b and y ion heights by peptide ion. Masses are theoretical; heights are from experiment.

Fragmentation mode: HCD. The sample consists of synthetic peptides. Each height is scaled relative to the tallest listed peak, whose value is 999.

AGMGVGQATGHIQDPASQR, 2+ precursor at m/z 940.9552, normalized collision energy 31
175.1190: 60 <y1> / 303.1775: 13 <y2> / 317.1278: 57 <b4> / 390.2096: 47 <y3> / 416.1962: 39 <b5> / 461.2467: 8 <y4> / 473.2177: 10 <b6> / 558.2994: 999 <y5> / 601.2762: 11 <b7> / 672.3134: 30 <b8> /
673.3264: 93 <y6> / 704.8500: 23 <y13^2> / 733.3608: 151 <y14^2> / 773.3610: 13 <b9> / 782.8950: 34 <y15^2> / 801.3849: 164 <y7> / 811.4057: 119 <y16^2> / 876.9260: 51 <y17^2> / 905.4366: 42 <y18^2> / 914.4690: 125 <y8> /
967.4414: 133 <b11> / 1051.5280: 87 <y9> / 1080.5255: 88 <b12> / 1108.5494: 139 <y10> / 1208.5841: 64 <b13> / 1209.5970: 161 <y11> / 1280.6342: 115 <y12> / 1323.6110: 242 <b14> / 1465.7142: 78 <y14>

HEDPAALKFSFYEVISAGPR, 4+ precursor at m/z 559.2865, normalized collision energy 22
244.1348: 117 <y5^2> / 272.1717: 27 <y2> / 300.6768: 219 <y6^2> / 329.1932: 329 <y3> / 350.2110: 41 <y7^2> / 400.2303: 291 <y4> / 469.5628: 12 <b12^3> / 487.2623: 962 <y5> / 512.5770: 110 <b13^3> / 545.5999: 83 <b14^3> /
583.2945: 48 <b15^3> / 600.3464: 331 <y6> / 612.3052: 99 <b16^3> / 613.3142: 18 <y11^2> / 622.3090: 69 <b11^2> / 699.4148: 54 <y7> / 703.8406: 116 <b12^2> / 768.3619: 834 <b13^2> / 817.8961: 999 <b14^2> / 874.4381: 58 <b15^2>

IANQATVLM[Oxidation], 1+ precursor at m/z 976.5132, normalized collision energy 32
166.0532: 401 <y1> / 185.1284: 176 <b2> / 279.1373: 999 <y2> / 299.1714: 291 <b3> / 378.2057: 130 <y3> / 427.2299: 504 <b4> / 479.2534: 214 <y4> / 498.2671: 490 <b5> / 599.3148: 248 <b6> / 698.3832: 274 <b7> /
811.4672: 67 <b8>

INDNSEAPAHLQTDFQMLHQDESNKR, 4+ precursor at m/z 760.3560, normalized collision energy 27
175.1190: 109 <y1> / 228.1343: 473 <b2> / 303.2139: 9 <y2> / 343.1612: 192 <b3> / 438.7121: 9 <y7^2> / 457.2041: 71 <b4> / 504.2889: 27 <y4> / 507.2416: 120 <y8^2> / 525.2360: 17 <b10^2> / 544.2361: 45 <b5> /
563.7836: 27 <y9^2> / 581.7780: 15 <b11^2> / 629.3038: 35 <y10^2> / 633.3315: 66 <y5> / 645.8073: 8 <b12^2> / 673.2787: 26 <b6> / 693.3331: 15 <y11^2> / 709.6727: 94 <y17^3> / 733.3517: 31 <y18^3> / 744.3159: 24 <b7> /
748.3584: 93 <y6> / 765.7027: 659 <y19^3> / 766.8674: 146 <y12^2> / 789.3817: 616 <y20^3> / 824.3808: 23 <y13^2> / 827.3788: 58 <b15^2> / 832.3959: 340 <y21^3> / 861.4066: 499 <y22^3> / 874.9047: 105 <y14^2> / 876.4170: 96 <y7> /
891.4081: 19 <b16^2> / 899.4209: 382 <y23^3> / 912.4058: 12 <b9> / 937.7632: 999 <y24^3> / 938.9340: 75 <y15^2> / 975.7775: 497 <y25^3> / 995.4760: 135 <y16^2> / 1013.4704: 91 <b18^2> / 1013.4759: 91 <y8> / 1049.4647: 13 <b10> /
1064.0055: 54 <y17^2> / 1099.5240: 21 <y18^2> / 1126.5599: 18 <y9> / 1148.0504: 191 <y19^2> / 1183.5690: 38 <y20^2>

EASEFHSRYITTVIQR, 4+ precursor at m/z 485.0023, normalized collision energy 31
175.1190: 152 <y1> / 208.6344: 67 <y3^2> / 258.1686: 19 <y4^2> / 303.1775: 503 <y2> / 416.2616: 999 <y3> / 458.5931: 46 <y11^3> / 507.6159: 46 <y12^3> / 515.3300: 218 <y4> / 579.6408: 150 <y14^3> / 588.2968: 108 <b15^3> /
603.3198: 58 <y15^3> / 616.3777: 112 <y5> / 618.8566: 111 <y10^2> / 661.3122: 9 <b11^2> / 687.3860: 100 <y11^2> / 717.4254: 64 <y6> / 760.9202: 59 <y12^2> / 825.4415: 11 <y13^2>

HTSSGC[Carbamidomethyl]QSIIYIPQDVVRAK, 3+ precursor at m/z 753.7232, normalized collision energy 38
147.1128: 76 <y1> / 239.1139: 97 <b2> / 315.6187: 19 <b6^2> / 374.2510: 22 <y3> / 379.6479: 49 <b7^2> / 423.1640: 143 <b8^2> / 456.7667: 145 <y8^2> / 470.1994: 58 <b5> / 473.3195: 45 <y4> / 572.3879: 229 <y5> /
630.2300: 68 <b6> / 687.4148: 153 <y6> / 758.2886: 83 <b7> / 815.4698: 123 <y14^2> / 815.4734: 123 <y7> / 845.3206: 218 <b8> / 912.5261: 999 <y8> / 958.4047: 301 <b9> / 1025.6102: 103 <y9> / 1071.4888: 190 <b10> /
1188.6736: 142 <y10> / 1234.5521: 52 <b11> / 1301.7576: 92 <y11>

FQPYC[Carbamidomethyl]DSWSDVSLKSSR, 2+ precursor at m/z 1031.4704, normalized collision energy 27
175.1190: 7 <y1> / 262.1510: 7 <y2> / 276.1343: 91 <b2> / 349.1830: 43 <y3> / 477.2780: 31 <y4> / 590.3621: 13 <y5> / 626.3200: 6 <y11^2> / 677.3940: 48 <y6> / 763.8488: 42 <y13^2> / 776.4625: 49 <y7> /
845.3805: 37 <y14^2> / 891.4894: 24 <y8> / 893.9069: 999 <y15^2> / 957.9362: 13 <y16^2> / 978.5214: 70 <y9> / 1164.6007: 40 <y10> / 1251.6328: 79 <y11> / 1366.6598: 64 <y12> / 1526.6904: 68 <y13> / 1689.7537: 15 <y14> /
1786.8065: 153 <y15>

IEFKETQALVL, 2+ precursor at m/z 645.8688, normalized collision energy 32
132.1019: 185 <y1> / 231.1703: 400 <y2> / 243.1339: 371 <b2> / 390.2024: 48 <b3> / 438.7267: 145 <b7^2> / 474.2453: 277 <b8^2> / 518.2973: 46 <b4> / 530.7873: 43 <b9^2> / 589.3268: 53 <y10^2> / 647.3399: 65 <b5> /
748.3876: 36 <b6> / 876.4462: 136 <b7> / 947.4833: 999 <b8> / 1048.6038: 43 <y9> / 1060.5674: 425 <b9>

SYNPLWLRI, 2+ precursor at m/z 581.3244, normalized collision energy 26
251.1026: 289 <b2> / 288.2030: 50 <y2> / 350.7289: 10 <y5^2> / 365.1456: 109 <b3> / 399.2552: 219 <y6^2> / 401.2871: 118 <y3> / 456.2767: 242 <y7^2> / 462.1983: 21 <b4> / 515.7771: 12 <b8^2> / 575.2824: 21 <b5> /
587.3664: 210 <y4> / 700.4504: 72 <y5> / 761.3617: 17 <b6> / 797.5032: 999 <y6> / 911.5461: 438 <y7>

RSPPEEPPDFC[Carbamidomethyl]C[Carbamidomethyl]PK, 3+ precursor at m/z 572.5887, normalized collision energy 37
147.1128: 74 <y1> / 171.1002: 76 <b3^2> / 219.6266: 71 <b4^2> / 244.1404: 175 <b2> / 244.1656: 193 <y2> / 284.1479: 18 <b5^2> / 341.1932: 83 <b3> / 348.6692: 15 <b6^2> / 356.1513: 27 <y5^2> / 397.1956: 8 <b7^2> /
404.1962: 164 <y3> / 438.2459: 19 <b4> / 462.1911: 324 <y7^2> / 510.7175: 452 <y8^2> / 564.2269: 131 <y4> / 567.2885: 660 <b5> / 696.3311: 999 <b6> / 711.2953: 265 <y5> / 793.3839: 24 <b7> / 826.3222: 269 <y6> /
923.3750: 660 <y7> / 1005.4636: 8 <b9> / 1020.4277: 137 <y8> / 1149.4703: 10 <y9>

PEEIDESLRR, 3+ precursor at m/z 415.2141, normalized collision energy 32
166.1137: 7 <y2^2> / 175.1190: 350 <y1> / 222.6557: 12 <y3^2> / 227.1026: 150 <b2> / 266.1717: 165 <y4^2> / 330.6930: 667 <y5^2> / 356.1452: 72 <b3> / 388.2065: 114 <y6^2> / 444.3041: 9 <y3> / 444.7485: 274 <y7^2> /
509.2698: 583 <y8^2> / 531.3362: 35 <y4> / 573.7911: 999 <y9^2> / 584.2562: 28 <b5> / 660.3787: 43 <y5> / 775.4057: 45 <y6> / 888.4897: 17 <y7> / 913.4149: 10 <b8> / 1069.5160: 6 <b9>

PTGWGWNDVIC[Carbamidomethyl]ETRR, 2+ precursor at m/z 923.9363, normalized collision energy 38
175.1190: 999 <y1> / 199.1077: 289 <b2> / 256.1292: 534 <b3> / 432.2677: 181 <y3> / 442.2085: 123 <b4> / 467.2504: 246 <y7^2> / 499.2299: 133 <b5> / 685.3093: 89 <b6> / 703.3357: 219 <y11^2> / 721.3410: 88 <y5> /
796.3754: 158 <y12^2> / 824.8861: 119 <y13^2> / 834.4250: 85 <y6> / 875.4099: 138 <y14^2> / 914.3792: 209 <b8> / 933.4935: 242 <y7> / 1013.4476: 91 <b9>

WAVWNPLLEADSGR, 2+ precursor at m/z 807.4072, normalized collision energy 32
258.1237: 598 <b2> / 319.1725: 226 <y3> / 357.1921: 161 <b3> / 505.2365: 93 <y5> / 634.2791: 148 <y6> / 747.3632: 87 <y7> / 957.5000: 999 <y9> / 1071.5430: 550 <y10> / 1257.6222: 442 <y11> / 1356.6907: 211 <y12>